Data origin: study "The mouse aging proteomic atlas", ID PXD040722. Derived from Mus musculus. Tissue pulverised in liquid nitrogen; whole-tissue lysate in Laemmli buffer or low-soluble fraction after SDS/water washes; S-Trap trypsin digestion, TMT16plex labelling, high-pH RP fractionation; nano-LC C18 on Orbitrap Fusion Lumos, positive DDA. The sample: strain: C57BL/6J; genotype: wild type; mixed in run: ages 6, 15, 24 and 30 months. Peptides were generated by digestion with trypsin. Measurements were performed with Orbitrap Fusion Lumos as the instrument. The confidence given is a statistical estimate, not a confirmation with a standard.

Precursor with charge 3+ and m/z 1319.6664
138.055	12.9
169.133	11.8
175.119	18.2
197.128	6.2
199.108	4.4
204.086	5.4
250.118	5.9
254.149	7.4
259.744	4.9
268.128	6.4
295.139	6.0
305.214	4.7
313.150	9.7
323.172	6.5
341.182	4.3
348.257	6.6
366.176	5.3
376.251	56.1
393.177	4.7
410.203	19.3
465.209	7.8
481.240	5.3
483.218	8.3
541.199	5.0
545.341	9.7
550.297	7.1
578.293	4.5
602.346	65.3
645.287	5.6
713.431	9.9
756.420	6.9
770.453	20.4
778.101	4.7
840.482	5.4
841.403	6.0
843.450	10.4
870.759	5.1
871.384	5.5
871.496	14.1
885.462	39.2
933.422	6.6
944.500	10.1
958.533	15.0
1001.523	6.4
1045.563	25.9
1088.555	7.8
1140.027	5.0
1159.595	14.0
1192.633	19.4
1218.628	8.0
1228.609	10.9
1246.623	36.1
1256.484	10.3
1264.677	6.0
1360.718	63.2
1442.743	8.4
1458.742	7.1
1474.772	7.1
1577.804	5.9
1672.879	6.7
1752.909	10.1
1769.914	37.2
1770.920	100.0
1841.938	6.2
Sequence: [TMTpro]-APEPGSTGSASPVGSTPSTGSAPPTNPAFSSTGPASGLLR (prob. 99%)
PTMs: a TMTpro tag on the N-terminus
Elemental formula: C163[13C]7H271N45[15N]2O61
Calculated monoisotopic mass: 3955.9724 Da
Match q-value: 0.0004
Order not fixed by the main ion series: P2-E3, P4-G5, P12-V13, G14-A22, P23-T25, P27-A28, P34-A35, S36-L39
Matched peaks: 175.119: y1+ +R, 545.341: y5+, 713.431: y7+ +PA, 770.453: y8+ +G, 871.496: y9+ +T, 958.533: y10+ +S, 1045.563: y11+ +S, 1192.633: y12+ +F, 1360.718: y14+ +PA, 1474.772: y15+ +N, 1769.914: y18+ +PPT, 885.462: y18++, 376.251: b1+ +[TMTpro]-A, 602.346: b3+ +PE, 756.420: b5+ +PG, 843.450: b6+ +S, 944.500: b7+ +T, 1001.523: b8+ +G, 1088.555: b9+ +S, 1159.595: b10+ +A, 1246.623: b11+ +S, 1442.743: b13+ +PV, 1228.609: b11-H2O+, 348.257: a1+, 1218.628: a11+, 169.133: int. PV-CO, 197.128: int. PV, 199.108: int. TP, 254.149: int. PVG, 295.139: int. PTN-H2O, 313.150: int. PTN, 341.182: int. SPVG, 393.177: int. AFSS, 410.203: int. PPTN, 481.240: int. PTNPA, 578.293: int. PPTNPA, 305.214: cleaved tag